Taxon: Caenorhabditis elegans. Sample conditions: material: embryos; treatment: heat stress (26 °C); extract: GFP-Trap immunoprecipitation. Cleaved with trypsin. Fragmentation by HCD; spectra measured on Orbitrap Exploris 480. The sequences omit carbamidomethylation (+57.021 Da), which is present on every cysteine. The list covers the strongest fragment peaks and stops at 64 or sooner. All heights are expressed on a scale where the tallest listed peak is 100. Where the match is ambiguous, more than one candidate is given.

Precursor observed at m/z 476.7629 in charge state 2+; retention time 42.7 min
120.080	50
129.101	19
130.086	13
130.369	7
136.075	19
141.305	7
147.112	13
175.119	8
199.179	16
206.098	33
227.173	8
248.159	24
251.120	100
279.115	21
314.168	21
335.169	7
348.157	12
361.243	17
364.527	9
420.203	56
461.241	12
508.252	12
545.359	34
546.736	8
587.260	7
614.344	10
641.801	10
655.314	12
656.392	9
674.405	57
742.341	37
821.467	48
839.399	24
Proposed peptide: MFEALLTK (99%)
PTMs: none
Formula: C44H73N9O12S
Monoisotopic mass: 951.5099 Da
Matched intensity: 61%
Bond coverage: 6 of 7
Protein: Vacuolar protein sorting-associated protein 53 homolog (vps-53, P34561)
Location: 338-345
Species: Caenorhabditis elegans
Neutral mass: 951.511 Da
Order taken from the database: A4-L5
Fragment assignments:
120.080,imm. F
129.101,y1-H2O
130.086,y1-NH3
147.112,y1
199.179,LL-CO internal
227.173,LL internal
248.159,y2
251.120,a2
279.115,b2
314.168,EAL internal
361.243,y3
545.359,y5
656.392,y6-H2O
674.405,y6
821.467,y7